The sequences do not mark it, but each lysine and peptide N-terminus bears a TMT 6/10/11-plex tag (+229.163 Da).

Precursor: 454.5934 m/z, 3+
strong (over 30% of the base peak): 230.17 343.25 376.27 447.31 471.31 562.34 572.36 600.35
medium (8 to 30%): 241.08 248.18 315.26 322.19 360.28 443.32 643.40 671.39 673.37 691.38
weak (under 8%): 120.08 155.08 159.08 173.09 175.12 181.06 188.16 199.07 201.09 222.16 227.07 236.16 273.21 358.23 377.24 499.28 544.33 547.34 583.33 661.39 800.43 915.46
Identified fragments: y(1) at 376.27, y(2) at 447.31, y(3) at 562.34, y(4) at 691.38, b(1) at 343.25, b(2) at 471.31, b(3) at 600.35, b(4) at 671.39, b(5) at 800.43, b(6) at 915.46, y(3)-H2O at 544.33, y(4)-H2O at 673.37, b(3)-NH3 at 583.33, a(1) at 315.26, a(2) at 443.32, a(3) at 572.36, a(4) at 643.40, int(EA-CO) at 173.09, int(EA) at 201.09, whole tag at 230.17
Possible sequences:
- LQEAEDAK - 99%
Modified residues: only the fixed ones | Theoretical neutral mass: 1360.7604 Da | Precursor error: -1.5 ppm | Explained intensity: 84% | Cleavages seen: 7 of 7 | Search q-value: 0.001 | From protein: Muscle-specific protein 300 kDa (Msp300, M9MRD1) | Residues: 8171-8178 | Protein's organism: Drosophila melanogaster | Measured neutral mass: 1360.758 Da | Stretches of unproven order: none

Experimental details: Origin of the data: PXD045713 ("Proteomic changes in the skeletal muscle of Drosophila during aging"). Sample source (organism): Drosophila melanogaster. Conditions of this sample: run type: fraction series; strain: w1118; material: thorax (skeletal muscle), male; mixed conditions: age 1 week and 8 weeks; fraction: 3. Digestion was done with trypsin. These are HCD spectra acquired on Orbitrap Fusion.